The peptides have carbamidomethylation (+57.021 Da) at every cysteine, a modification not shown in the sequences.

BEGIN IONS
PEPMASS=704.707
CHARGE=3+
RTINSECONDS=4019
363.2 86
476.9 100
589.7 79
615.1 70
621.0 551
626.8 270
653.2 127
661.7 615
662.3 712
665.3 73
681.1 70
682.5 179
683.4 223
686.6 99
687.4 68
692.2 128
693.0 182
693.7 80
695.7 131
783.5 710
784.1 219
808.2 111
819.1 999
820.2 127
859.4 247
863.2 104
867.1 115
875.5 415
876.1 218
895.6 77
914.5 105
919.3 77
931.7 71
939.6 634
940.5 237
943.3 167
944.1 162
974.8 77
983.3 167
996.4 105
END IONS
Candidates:
1. FSQLAEAYEVLSDEVKRK | 0.90
Modified residues: none
Backbone bonds with an ion: 5 of 17
Observed mass: 2111.099 Da
Residues the ladder does not order: F1-S2, E6-A7, Y8-K18
Peak assignments: 819.1 is y14++ | 783.5 is y13++ | 939.6 is y16++ | 875.5 is y15++ | 626.8 is b11++ or y16+++ | 683.4 is y11++ | 983.3 is y17++ or b17++ | 363.2 is b3+

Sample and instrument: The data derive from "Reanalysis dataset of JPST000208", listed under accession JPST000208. The biological source of the sample is Homo sapiens. Recorded for this sample: material: cultured cells; health: colorectal cancer; mixed cell lines: SW480 (non-metastatic) and SW620 (metastatic). Digest: trypsin. Spectra were acquired on LTQ Orbitrap Velos. Fragment m/z values are accurate only to about 0.5.